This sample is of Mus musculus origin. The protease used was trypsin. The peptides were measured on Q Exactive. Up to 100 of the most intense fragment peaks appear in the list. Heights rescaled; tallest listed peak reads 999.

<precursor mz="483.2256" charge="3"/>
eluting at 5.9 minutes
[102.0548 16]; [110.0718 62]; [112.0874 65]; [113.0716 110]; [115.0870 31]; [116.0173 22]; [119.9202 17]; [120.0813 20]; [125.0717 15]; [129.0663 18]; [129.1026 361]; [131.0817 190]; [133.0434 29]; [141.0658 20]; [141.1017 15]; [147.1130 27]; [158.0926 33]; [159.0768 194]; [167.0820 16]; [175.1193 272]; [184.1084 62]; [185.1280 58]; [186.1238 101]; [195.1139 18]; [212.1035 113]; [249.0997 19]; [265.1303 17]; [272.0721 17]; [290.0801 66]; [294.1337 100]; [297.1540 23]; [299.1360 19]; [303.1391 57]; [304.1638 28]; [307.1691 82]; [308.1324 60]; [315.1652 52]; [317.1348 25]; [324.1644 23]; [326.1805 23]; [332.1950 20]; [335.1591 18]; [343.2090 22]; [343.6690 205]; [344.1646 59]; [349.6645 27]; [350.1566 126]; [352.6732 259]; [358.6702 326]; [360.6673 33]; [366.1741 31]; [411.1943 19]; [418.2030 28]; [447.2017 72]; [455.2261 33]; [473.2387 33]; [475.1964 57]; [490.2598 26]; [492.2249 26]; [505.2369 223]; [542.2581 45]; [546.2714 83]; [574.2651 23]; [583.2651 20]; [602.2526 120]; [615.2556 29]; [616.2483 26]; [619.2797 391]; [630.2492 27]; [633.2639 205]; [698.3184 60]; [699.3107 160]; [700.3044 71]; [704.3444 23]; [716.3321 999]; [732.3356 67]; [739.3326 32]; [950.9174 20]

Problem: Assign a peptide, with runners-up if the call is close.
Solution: GTGKEC[Carbamidomethyl]VPNSNER (prob. 0.99)

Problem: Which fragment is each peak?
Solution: 102.0548 = E immonium; 112.0874 = R-NH3 immonium; 131.0817 = a2; 133.0434 = C(cam) immonium; 141.0658 = b2-H2O; 158.0926 = y1-NH3; 159.0768 = b2; 175.1193 = y1; 184.1084 = internal-PN-CO; 186.1238 = internal-GK; 212.1035 = internal-PN; 272.0721 = internal-EC[Carbamidomethyl]-H2O; 290.0801 = internal-EC[Carbamidomethyl]; 297.1540 = internal-GKE-H2O; 299.1360 = internal-PNS; 304.1638 = y2; 308.1324 = b6-H2O^2; 315.1652 = internal-GKE; 317.1348 = b6^2; 326.1805 = b4-H2O; 349.6645 = y6-H2O^2; 350.1566 = y6-NH3^2; 358.6702 = y6^2; 418.2030 = y3; 455.2261 = b5-H2O; 473.2387 = b5; 475.1964 = internal-GKEC[Carbamidomethyl]; 505.2369 = y4; 602.2526 = y5-NH3; 615.2556 = b6-H2O; 619.2797 = y5; 633.2639 = b6; 698.3184 = y6-H2O; 699.3107 = y6-NH3; 704.3444 = a7; 716.3321 = y6; 732.3356 = b7

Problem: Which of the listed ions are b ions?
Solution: b2, b5, b6 and b7.